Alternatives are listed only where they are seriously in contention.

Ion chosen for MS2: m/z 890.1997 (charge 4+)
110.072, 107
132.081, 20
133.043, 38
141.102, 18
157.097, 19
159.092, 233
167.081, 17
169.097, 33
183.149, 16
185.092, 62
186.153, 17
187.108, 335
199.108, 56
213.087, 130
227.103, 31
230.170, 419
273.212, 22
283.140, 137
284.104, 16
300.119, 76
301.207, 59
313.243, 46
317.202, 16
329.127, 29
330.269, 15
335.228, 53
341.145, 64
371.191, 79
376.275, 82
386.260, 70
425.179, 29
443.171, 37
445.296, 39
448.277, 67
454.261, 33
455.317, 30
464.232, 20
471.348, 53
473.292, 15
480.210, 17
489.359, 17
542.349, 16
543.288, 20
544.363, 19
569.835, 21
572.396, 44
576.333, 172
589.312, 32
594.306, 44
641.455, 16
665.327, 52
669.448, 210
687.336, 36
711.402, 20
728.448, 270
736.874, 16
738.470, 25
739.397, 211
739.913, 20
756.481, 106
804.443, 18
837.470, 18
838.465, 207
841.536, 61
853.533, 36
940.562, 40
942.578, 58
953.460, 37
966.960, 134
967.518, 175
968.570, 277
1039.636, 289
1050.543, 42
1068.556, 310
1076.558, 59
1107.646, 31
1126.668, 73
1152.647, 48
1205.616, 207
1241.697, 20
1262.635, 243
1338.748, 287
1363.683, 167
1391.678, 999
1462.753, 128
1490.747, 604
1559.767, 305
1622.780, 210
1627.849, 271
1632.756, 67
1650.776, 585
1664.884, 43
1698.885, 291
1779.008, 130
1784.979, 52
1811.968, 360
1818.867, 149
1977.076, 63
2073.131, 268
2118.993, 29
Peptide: [TMT6plex]-AFQYVETHGEVC[Carbamidomethyl]PANWTPDSPTIK[TMT6plex]PSPA (confident)
Mods: a TMT 6/10/11-plex tag on the N-terminus, carbamidomethylation on C12 and a TMT 6/10/11-plex tag on K24; Calculated mass: 3556.7703 Da; Precursor mass error: -0.2 ppm; Share of listed intensity explained: 72%; Cleavages seen: 24 of 27; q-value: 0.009; Protein: Thioredoxin-dependent peroxide reductase, mitochondrial (PRDX3, P30048); Protein's organism: Homo sapiens; Observed mass: 3556.770 Da; Peptide ends: one end was not made by the enzyme
Peaks accounted for: 1391.678 is b10; 1490.747 is b11; 1650.776 is b12; 230.170 is cleaved tag; 187.108 is y2; 1068.556 is b7; 1039.636 is y8; 1338.748 is y11; 728.448 is y5; 1262.635 is b9; 159.092 is imm. W; 739.397 is b4; 1622.780 is a12; 669.448 is int. PTIK[TMT6plex]; 1205.616 is b8; 838.465 is b5; 967.518 is b6; 576.333 is b3; 1363.683 is a10; 1818.867 is b14; 283.140 is int. PAN; 966.960 is b15 2+; 213.087 is int. PD; 1462.753 is a11; 110.072 is imm. H; 371.191 is y4; 300.119 is int. PDS; 1126.668 is y9; 1632.756 is b12-H2O; 448.277 is b2; 185.092 is int. SP; 841.536 is y6; 301.207 is b1; 942.578 is y7; 199.108 is int. TP; 471.348 is int. IK[TMT6plex]; 572.396 is int. TIK[TMT6plex]; 594.306 is b8-H2O 2+; 1050.543 is b7-H2O; 133.043 is imm. C(cam); 443.171 is int. C[Carbamidomethyl]PAN; 687.336 is b10-H2O 2+; 853.533 is int. PTIK[TMT6plex]PS; 169.097 is y2-H2O; 455.317 is int. K[TMT6plex]P; 329.127 is int. C[Carbamidomethyl]PA; 425.179 is int. ETHG; 2118.993 is b16; 273.212 is a1; 1241.697 is y10; 711.402 is y12-H2O 2+; 157.097 is int. SP-CO; 804.443 is y13-H2O 2+; 167.081 is int. SP-H2O; 736.874 is b11-H2O 2+; 542.349 is int. K[TMT6plex]PS

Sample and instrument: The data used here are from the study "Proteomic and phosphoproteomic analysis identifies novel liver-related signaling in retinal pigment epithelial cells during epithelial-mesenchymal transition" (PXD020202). This one is from Homo sapiens. Sample conditions: strain: hiPSC-derived retinal pigment epithelium (from IMR-90 fibroblast iPSCs); material: cells. The proteins had been digested by trypsin. Spectra from Q Exactive. Charge deconvolution was applied to those fragments whose charge was readable.